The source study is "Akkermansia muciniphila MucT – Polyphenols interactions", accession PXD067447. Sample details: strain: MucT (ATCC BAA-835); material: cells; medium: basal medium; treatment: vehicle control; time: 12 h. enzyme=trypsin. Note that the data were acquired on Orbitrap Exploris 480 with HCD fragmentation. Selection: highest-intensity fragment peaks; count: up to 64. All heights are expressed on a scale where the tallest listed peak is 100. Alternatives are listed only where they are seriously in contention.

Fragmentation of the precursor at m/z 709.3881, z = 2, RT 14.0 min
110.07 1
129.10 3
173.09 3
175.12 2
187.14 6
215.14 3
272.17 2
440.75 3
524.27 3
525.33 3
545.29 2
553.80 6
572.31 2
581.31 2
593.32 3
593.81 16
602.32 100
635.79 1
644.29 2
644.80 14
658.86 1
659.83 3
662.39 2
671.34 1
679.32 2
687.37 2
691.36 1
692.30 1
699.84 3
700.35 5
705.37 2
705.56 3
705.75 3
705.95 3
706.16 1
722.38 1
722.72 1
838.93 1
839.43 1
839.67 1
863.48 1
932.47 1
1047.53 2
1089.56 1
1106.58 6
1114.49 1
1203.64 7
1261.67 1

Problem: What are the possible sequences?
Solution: TIPPEAFHPRPR
Assignment confidence: 99%

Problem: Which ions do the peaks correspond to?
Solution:
ion	m/z
y1+	175.12
y2+	272.17
y4+	525.33
y5+	662.39
y7++	440.75
y9+	1106.58
y9++	553.80
y10+	1203.64
y10++	602.32
y11++	658.86
b2+	215.14
y9-NH3+	1089.56
y9-NH3++	545.29
y10-H2O++	593.32
y10-NH3++	593.81
a2+	187.14
internal PPEAFH	679.32
immonium H	110.07

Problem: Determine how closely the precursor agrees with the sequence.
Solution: Error in ppm: -0.7 (calculated m/z 709.3886).

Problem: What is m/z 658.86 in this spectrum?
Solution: The peak at m/z 658.86 is assigned to y11++, which represents the last 11 residues (IPPEAFHPRPR), charge 2+.

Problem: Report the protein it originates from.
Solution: Ribosomal RNA small subunit methyltransferase A (rsmA, B2UR67), residues 179 to 190.

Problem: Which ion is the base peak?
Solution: The peak at m/z 602.32 is assigned to y10++, which represents the last 10 residues (PPEAFHPRPR), charge 2+.